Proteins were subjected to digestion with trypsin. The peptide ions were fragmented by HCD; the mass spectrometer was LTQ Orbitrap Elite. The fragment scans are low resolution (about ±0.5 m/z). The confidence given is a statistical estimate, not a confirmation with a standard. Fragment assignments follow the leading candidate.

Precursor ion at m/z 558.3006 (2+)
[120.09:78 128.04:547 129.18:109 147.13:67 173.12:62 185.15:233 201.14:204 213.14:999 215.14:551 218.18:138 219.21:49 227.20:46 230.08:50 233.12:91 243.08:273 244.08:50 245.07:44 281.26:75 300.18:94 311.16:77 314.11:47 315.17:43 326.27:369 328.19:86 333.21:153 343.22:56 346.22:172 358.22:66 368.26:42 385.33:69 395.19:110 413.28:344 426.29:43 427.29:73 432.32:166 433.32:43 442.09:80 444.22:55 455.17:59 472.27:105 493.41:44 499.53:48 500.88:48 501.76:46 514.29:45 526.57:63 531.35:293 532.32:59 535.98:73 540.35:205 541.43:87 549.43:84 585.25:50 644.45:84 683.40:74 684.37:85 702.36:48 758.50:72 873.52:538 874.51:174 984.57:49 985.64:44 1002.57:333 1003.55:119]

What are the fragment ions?
y1 (147.13), y2-NH3 (201.14), a2 (215.14), y2 (218.18), b2 (243.08), y3 (333.21), b3 (358.22), y4 (432.32), y4 iso1 (433.32), a4 (444.22), b4-NH3 (455.17), b4 (472.27), y5-NH3 (514.29), y5 (531.35), y5 iso1 (532.32), parent-H2O(2+) (549.43), b5 (585.25), y6 (644.45), b6 (684.37), y7 (758.50), y8 (873.52), y8 iso1 (874.51), y9-H2O (984.57), y9 (1002.57), y9 iso1 (1003.55)

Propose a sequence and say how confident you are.
IEDNIVVDAK - high

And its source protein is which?
FeS cluster assembly scaffold protein NifU (Ccel_1931, B8I3D6, Ruminiclostridium cellulolyticum), residues 43 to 52.